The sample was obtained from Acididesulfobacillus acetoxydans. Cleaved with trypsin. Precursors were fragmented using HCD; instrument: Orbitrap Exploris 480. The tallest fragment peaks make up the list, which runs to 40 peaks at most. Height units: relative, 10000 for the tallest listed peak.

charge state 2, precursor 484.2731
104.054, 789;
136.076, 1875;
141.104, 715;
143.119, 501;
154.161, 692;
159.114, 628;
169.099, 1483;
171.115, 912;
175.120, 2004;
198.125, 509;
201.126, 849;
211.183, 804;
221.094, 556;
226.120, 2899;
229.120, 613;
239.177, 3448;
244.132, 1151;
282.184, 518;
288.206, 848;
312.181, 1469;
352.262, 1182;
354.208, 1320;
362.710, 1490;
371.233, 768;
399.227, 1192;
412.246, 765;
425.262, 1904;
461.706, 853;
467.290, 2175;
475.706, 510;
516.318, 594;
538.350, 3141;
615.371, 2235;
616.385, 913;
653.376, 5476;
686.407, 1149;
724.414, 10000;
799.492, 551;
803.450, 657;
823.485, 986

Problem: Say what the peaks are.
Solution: 175.12 is y(1) +R; 312.18 is y(2) +H; 425.26 is y(3) +I; 538.35 is y(4) +I; 653.38 is y(5) +D; 724.41 is y(6) +A; 362.71 is y(6)^2; 823.49 is y(7) +V; 412.25 is y(7)^2; 244.13 is b(3) +GSV; 226.12 is b(3)-H2O; 143.12 is int VA-CO; 171.12 is int VA; 201.13 is int DI-CO; 229.12 is int DI; 399.23 is int VADI

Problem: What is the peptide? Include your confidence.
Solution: GSVADIIHR - near certain

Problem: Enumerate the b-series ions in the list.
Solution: b3.

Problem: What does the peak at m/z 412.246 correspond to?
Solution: The annotation at m/z 412.246 is y(7)^2, which stands for the last 7 residues (VADIIHR), charge 2+.

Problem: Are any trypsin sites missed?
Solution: Zero.

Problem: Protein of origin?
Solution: ATP-dependent 6-phosphofructokinase (pfkA, A0A8S0Y2V6), residues 59 to 67.